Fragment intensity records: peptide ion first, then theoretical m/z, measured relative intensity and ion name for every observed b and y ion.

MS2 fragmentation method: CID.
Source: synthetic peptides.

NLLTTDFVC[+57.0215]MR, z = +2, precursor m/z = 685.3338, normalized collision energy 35
228.134 7 b2
306.159 6 y2
341.218 32 b3
356.667 1 y5++
442.266 17 b4
466.190 37 y3
515.228 2 y8++
543.314 2 b5
565.258 17 y4
571.770 17 y9++
628.312 4 y10++
658.341 14 b6
712.327 16 y5
805.409 7 b7
827.354 21 y6
904.477 19 b8
928.402 46 y7
1029.449 100 y8
1064.508 6 b9
1142.533 52 y9
1195.549 5 b10

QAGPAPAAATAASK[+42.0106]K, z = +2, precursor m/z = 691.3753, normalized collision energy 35
257.124 1 b3
317.218 2 y2
404.250 6 y3
425.214 5 b5
475.287 6 y4
479.272 18 y10++
546.325 6 y5
563.317 7 y12++
591.828 28 y13++
593.304 2 b7
627.346 5 y14++
647.372 17 y6
664.341 2 b8
718.409 18 y7
735.378 1 b9
789.446 17 y8
860.484 4 y9
957.536 100 y10
978.500 2 b12
1028.573 2 y11
1125.626 10 y12
1182.648 10 y13
1235.638 1 b14

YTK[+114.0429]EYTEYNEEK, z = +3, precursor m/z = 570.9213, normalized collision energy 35
203.103 2 y3++
254.132 1 b3++
260.124 1 y4++
265.118 19 b2
276.155 10 y2
341.656 16 y5++
400.185 14 b5++
405.198 6 y3
406.177 11 y6++
450.709 16 b6++
456.701 28 y7++
507.256 8 b3
515.230 42 b7++
519.241 35 y4
538.233 40 y8++
596.761 11 b8++
602.754 4 y9++
636.299 17 b4
653.783 11 b9++
682.304 100 y5
718.304 17 b10++
723.823 99 y10++
774.347 27 y11++
782.826 21 b11++
799.362 34 b5
811.347 46 y6
900.410 9 b6
912.395 15 y7
1029.452 6 b7

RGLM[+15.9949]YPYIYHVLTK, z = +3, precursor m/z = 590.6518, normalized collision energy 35
230.660 3 y4++
237.628 4 b4++
248.160 8 y2
299.190 8 y5++
319.160 2 b5++
327.214 4 b3
361.245 11 y3
367.686 30 b6++
380.721 27 y6++
437.263 18 y7++
449.218 13 b7++
460.313 21 y4
474.249 39 b4
505.760 17 b8++
518.795 4 y8++
567.321 48 y9++
597.372 18 y5
637.313 82 b5
648.853 6 y10++
655.821 31 b10++
705.355 28 b11++
734.365 2 b6
760.435 100 y6
761.897 60 b12++
807.423 2 y13++
812.421 24 b13++
873.519 45 y7
897.429 56 b7
1010.513 22 b8
1036.583 13 y8
1133.635 11 y9
1173.576 5 b9

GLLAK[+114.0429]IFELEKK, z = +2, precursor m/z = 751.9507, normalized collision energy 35
275.208 19 y2
284.197 12 b3
355.234 7 b4
355.732 6 b6++
404.250 8 y3
453.768 2 y7++
493.787 1 b8++
517.334 28 y4
574.837 29 y8++
597.372 30 b5
610.356 70 y9++
646.377 29 y5
666.898 100 y10++
678.898 5 b11++
710.456 33 b6
723.440 27 y11++
793.445 64 y6
857.524 20 b7
906.529 72 y7
986.567 31 b8
1099.651 16 b9
1148.667 35 y8
1219.704 25 y9
1228.694 45 b10
1332.789 5 y10
1356.789 11 b11

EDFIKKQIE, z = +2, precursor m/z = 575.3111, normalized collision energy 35
245.077 8 b2
261.145 11 y2
323.200 1 y5++
379.742 7 y6++
389.203 3 y3
392.145 15 b3
445.243 2 b7++
453.276 100 y7++
501.785 28 b8++
505.229 4 b4
510.790 33 y8++
517.298 20 y4
633.324 1 b5
645.393 41 y5
758.477 22 y6
761.419 6 b6
889.478 8 b7
905.545 5 y7
1002.562 2 b8

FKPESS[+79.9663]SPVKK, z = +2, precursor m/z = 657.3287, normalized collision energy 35
275.208 2 y2
276.171 40 b2
471.329 24 y4
502.266 3 b4
520.228 37 b9++
558.361 2 y5
584.276 7 b10++
589.298 2 b5
725.359 2 y6
812.391 7 y7
843.328 2 b7
940.381 29 b8
941.434 16 y8
1038.487 100 y9
1039.450 42 b9
1167.545 7 b10

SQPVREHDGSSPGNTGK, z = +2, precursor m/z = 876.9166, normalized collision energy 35
305.182 5 y3
313.151 1 b3
402.696 1 y9++
476.246 2 y5
568.320 5 b5
573.299 43 y6
660.331 13 y7
667.808 2 b13++
671.311 2 y13++
697.363 8 b6
724.829 10 b14++
747.363 2 y8
769.371 52 y15++
775.353 12 b15++
804.385 96 y9
834.422 22 b7
919.412 11 y10
949.449 100 b8
1006.470 4 b9
1056.470 6 y11
1093.502 10 b10
1180.534 22 b11
1185.513 3 y12
1334.608 3 b13
1341.614 1 y13
1448.651 4 b14
1537.735 6 y15

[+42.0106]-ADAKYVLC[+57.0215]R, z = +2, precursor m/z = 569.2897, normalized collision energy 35
175.119 2 y1
229.082 5 b2
300.119 9 b3
335.150 7 y2
419.734 8 y6++
428.214 3 b4
448.234 19 y3
455.252 50 y7++
512.766 13 y8++
547.302 37 y4
591.277 10 b5
690.346 6 b6
710.365 100 y5
803.430 1 b7
838.460 15 y6
909.497 2 y7
963.460 1 b8

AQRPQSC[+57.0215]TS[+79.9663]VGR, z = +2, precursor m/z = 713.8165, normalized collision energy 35
232.140 29 y2
331.209 67 y3
334.677 2 b6++
356.204 78 b3
423.662 8 y7++
453.257 4 b4
465.217 4 b8++
487.692 16 y8++
498.207 22 y4
536.218 1 y9++
548.716 12 b9++
581.315 27 b5
598.250 18 b10++
599.255 22 y5
614.269 59 y10++
626.761 20 b11++
668.347 47 b6
678.298 43 y11++
759.286 1 y6
828.378 30 b7
846.318 20 y7
929.426 28 b8
974.376 16 y8
1071.429 100 y9
1096.424 2 b9
1195.493 20 b10
1227.530 3 y10
1252.514 13 b11

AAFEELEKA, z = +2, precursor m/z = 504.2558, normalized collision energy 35
218.150 10 y2
290.150 4 b3
347.193 7 y3
359.685 2 y6++
419.193 9 b4
433.219 39 y7++
460.277 100 y4
468.737 4 y8++
548.235 10 b5
589.319 8 y5
661.319 10 b6
718.362 9 y6
790.362 51 b7
865.430 24 y7
918.457 11 b8